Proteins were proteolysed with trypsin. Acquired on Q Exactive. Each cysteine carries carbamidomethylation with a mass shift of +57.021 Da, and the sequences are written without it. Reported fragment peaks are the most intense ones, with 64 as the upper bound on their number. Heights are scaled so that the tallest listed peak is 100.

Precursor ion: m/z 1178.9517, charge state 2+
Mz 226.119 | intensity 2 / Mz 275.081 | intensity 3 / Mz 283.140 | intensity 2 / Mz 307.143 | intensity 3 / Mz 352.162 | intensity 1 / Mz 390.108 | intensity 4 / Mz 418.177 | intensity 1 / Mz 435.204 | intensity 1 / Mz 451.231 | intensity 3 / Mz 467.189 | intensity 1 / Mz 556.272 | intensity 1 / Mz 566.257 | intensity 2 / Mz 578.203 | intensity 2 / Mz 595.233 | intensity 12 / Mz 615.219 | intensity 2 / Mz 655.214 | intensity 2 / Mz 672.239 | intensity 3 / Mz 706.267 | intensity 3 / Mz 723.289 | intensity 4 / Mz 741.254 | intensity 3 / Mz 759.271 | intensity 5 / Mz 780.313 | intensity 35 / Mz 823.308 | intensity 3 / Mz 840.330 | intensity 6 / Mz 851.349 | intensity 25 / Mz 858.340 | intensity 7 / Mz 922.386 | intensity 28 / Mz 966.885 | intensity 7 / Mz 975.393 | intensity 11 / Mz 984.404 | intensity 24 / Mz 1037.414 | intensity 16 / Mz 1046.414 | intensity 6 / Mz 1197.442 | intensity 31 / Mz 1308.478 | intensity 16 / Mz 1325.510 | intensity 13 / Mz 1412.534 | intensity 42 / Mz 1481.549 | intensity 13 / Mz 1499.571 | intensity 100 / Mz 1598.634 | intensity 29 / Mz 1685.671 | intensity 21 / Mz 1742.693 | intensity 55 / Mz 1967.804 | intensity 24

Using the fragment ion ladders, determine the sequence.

In neutral form, the 2+ precursor at m/z 1178.9517 has a mass of 2355.889 Da.

y series, C-terminal end first, starting from the mass of water plus a proton (19.018):
y2 307.143: +288.125 = a mass that would fit C(+57.02) + K
y3 435.204: +128.061 = Q
y4 595.233: +160.029 = C(+57.02)
y5 723.289: +128.056 = Q
y6 780.313: +57.024 = G
y7 851.349: +71.036 = A
y8 922.386: +71.037 = A
y9 1037.414: +115.028 = D
y10 1197.442: +160.028 = C(+57.02)
y11 1325.510: +128.068 = Q
y12 1412.534: +87.024 = S
y13 1499.571: +87.037 = S
y14 1598.634: +99.063 = V
y15 1685.671: +87.037 = S
y16 1742.693: +57.022 = G
y18 1967.804: +225.111 = a mass that would fit P + Q
Taking the last y ion from MH+ leaves 389.09 = a gap, not read here

The b-ion series, read from the N-terminus, with a start of 1.007 (one proton):
b2 275.081: +274.074 = a mass that would fit C(+57.02) + N
b3 390.108: +115.027 = D
b5 615.219: +225.111 = a mass that would fit P + Q
b6 672.239: +57.020 = G
b7 759.271: +87.032 = S
b8 858.340: +99.069 = V

Partial sequence: (274.074 Da)D(225.111 Da)GSVSSQCDAAGQCQ(288.125 Da).

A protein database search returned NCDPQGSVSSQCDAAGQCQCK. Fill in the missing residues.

274.074 Da is NC[+57.0215], whose residues add up to 274.074.
225.111 Da is PQ, whose residues add up to 225.111.
288.125 Da is C[+57.0215]K, whose residues add up to 288.126.
Whole peptide: calculated 2355.894 Da, measured 2355.889.

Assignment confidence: high, 99%
What each peak is: 226.119 (int PQ), 275.081 (b2), 283.140 (int PQG), 307.143 (y2), 390.108 (b3), 418.177 (y3-NH3), 435.204 (y3), 556.272 (int PQGSVS), 578.203 (y4-NH3), 595.233 (y4), 615.219 (b5), 655.214 (b6-NH3), 672.239 (b6), 706.267 (y5-NH3), 723.289 (y5), 759.271 (b7), 780.313 (y6), 840.330 (b8-H2O), 851.349 (y7), 858.340 (b8), 922.386 (y8), 975.393 (y18-H2O²⁺), 984.404 (y18²⁺), 1037.414 (y9), 1197.442 (y10), 1308.478 (y11-NH3), 1325.510 (y11), 1412.534 (y12), 1481.549 (y13-H2O), 1499.571 (y13), 1598.634 (y14), 1685.671 (y15), 1742.693 (y16), 1967.804 (y18)